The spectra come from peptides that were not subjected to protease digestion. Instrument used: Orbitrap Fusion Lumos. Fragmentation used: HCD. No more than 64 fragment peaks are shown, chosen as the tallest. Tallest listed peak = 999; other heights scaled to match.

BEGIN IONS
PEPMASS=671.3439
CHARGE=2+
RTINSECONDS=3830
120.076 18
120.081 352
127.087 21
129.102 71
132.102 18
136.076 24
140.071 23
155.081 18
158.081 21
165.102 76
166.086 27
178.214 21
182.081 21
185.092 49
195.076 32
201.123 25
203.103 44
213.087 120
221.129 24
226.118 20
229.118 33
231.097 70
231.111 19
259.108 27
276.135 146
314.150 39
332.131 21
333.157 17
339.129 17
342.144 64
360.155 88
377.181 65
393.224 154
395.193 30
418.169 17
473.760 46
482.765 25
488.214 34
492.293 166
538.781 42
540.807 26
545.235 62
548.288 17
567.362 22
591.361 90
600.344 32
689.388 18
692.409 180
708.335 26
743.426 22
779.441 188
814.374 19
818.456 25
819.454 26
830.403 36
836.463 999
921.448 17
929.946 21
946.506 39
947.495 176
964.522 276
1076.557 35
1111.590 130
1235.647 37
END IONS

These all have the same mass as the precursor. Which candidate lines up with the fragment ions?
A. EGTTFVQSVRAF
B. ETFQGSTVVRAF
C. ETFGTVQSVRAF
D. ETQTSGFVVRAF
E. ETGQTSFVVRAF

The answer is B. Tally of matched b and y ions: 3 for A, 11 for B, 7 for C, 6 for D and 6 for E.

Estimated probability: 0.99
Peak assignments: 120.081 is imm. F, 166.086 is y1, 201.123 is int(TV), 203.103 is a2, 213.087 is b2-H2O, 231.097 is b2, 276.135 is int(FQ), 333.157 is int(FQG), 360.155 is b3-H2O, 377.181 is int(TFQ), 393.224 is y3, 473.760 is y9-H2O^2, 482.765 is y9^2, 488.214 is b4-H2O, 492.293 is y4, 545.235 is b5-H2O, 591.361 is y5, 692.409 is y6, 779.441 is y7, 818.456 is y8-H2O, 819.454 is y8-H2O iso1, 836.463 is y8, 946.506 is y9-H2O, 947.495 is y9-NH3, 964.522 is y9, 1111.590 is y10